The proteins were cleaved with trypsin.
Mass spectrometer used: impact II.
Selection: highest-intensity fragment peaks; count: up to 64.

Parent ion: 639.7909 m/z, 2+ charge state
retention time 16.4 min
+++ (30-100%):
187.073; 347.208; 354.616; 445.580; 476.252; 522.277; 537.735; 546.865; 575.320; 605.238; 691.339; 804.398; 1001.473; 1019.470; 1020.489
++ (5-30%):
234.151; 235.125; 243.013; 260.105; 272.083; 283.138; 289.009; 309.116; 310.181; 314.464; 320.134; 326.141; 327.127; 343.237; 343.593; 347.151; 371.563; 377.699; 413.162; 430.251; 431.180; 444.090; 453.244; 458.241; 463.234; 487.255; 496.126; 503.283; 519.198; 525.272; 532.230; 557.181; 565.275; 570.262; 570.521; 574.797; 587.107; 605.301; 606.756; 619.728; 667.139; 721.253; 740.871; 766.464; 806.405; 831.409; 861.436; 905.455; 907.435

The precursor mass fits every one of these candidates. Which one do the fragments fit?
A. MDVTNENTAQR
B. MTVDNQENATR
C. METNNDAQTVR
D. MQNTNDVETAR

Candidate D. Per candidate, the matched b and y ions number 0 for A, 1 for B, 0 for C and 6 for D.

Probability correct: 99%
Ion assignments:
260.11 → b2
347.21 → y3
458.24 → y4-H2O
476.25 → y4
565.28 → y10-H2O^2
575.32 → y5
804.40 → y7
905.46 → y8
1001.47 → y9-H2O
1019.47 → y9